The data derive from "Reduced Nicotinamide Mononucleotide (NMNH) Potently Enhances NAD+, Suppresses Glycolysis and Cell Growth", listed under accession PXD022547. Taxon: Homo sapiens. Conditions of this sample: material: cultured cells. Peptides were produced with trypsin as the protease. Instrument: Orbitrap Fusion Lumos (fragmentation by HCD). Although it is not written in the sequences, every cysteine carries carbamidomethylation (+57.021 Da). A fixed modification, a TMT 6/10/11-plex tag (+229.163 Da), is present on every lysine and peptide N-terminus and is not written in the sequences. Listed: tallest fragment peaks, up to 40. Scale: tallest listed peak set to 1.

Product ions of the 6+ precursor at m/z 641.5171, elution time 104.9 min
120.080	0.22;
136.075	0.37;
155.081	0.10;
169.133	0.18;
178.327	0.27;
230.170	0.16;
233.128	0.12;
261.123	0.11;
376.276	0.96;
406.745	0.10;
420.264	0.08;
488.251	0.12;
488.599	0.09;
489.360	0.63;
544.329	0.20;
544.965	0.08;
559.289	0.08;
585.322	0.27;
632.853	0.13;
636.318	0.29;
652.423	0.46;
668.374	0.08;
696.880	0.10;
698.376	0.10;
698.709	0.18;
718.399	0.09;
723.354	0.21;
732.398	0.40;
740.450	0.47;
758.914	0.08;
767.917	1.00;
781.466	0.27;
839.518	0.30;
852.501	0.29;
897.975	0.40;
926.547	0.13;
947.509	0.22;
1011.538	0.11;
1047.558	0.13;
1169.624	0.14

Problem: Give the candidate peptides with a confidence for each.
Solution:
* GYADSPSKAGAAPYVQAFDSLLAGPVAEYLK: 0.99

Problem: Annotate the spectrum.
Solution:
120.08 → Imm-F
136.08 → Imm-Y
155.08 → int(GP)
230.17 → cleaved tag
233.13 → int(PY-28)
261.12 → int(PY)
376.28 → y1
488.25 → int(PYVQ)
489.36 → y2
559.29 → int(PYVQA)
632.85 → b8^2
636.32 → b4
652.42 → y3
668.37 → b9^2
696.88 → b10^2
723.35 → b5
732.40 → b11^2
758.91 → b12-18^2
767.92 → b12^2
781.47 → y4
852.50 → y5
897.98 → b14^2
947.51 → b15^2
1011.54 → b16^2

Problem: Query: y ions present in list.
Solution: y1, y2, y3, y4 and y5.

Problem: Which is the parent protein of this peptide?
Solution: Adenylyl cyclase-associated protein 1 (CAP1, Q01518), residues 30 to 60.